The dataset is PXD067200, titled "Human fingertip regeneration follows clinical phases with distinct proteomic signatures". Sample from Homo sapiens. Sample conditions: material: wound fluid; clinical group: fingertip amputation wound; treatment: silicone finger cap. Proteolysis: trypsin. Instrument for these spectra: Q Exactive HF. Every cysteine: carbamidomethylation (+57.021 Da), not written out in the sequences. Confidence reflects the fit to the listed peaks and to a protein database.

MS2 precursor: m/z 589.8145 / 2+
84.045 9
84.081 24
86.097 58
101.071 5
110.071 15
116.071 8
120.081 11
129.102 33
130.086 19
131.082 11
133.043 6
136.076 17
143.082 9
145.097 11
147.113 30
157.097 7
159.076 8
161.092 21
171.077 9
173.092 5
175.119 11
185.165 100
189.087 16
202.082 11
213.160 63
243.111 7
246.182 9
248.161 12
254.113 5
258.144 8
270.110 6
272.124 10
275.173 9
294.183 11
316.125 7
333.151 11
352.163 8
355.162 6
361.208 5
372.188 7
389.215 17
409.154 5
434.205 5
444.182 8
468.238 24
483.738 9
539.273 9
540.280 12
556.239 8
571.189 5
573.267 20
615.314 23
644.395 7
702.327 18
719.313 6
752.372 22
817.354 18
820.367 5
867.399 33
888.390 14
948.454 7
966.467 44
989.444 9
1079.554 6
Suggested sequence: VLVDHFGYTK (prob. 0.99)
Modifications: none | Theoretical neutral mass: 1177.6132 Da | Precursor error: +1.1 ppm | Cleavages seen: 7 of 9 | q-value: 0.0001 | Protein match: Apolipoprotein B-100 (APOB, P04114) | Position in protein: 733-742 | Organism: Homo sapiens | Stretches of unproven order: F6-Y8
Interpreted peaks:
84.081	immonium K-NH3
86.097	immonium L/I
110.071	immonium H
120.081	immonium F
129.102	y1-H2O
130.086	y1-NH3
136.076	immonium Y
147.113	y1
185.165	a2
213.160	b2
248.161	y2
352.163	int VDH
434.205	y7++
483.738	y8++
540.280	y9++
615.314	y5
752.372	y6
867.399	y7
948.454	y8-H2O
966.467	y8
1079.554	y9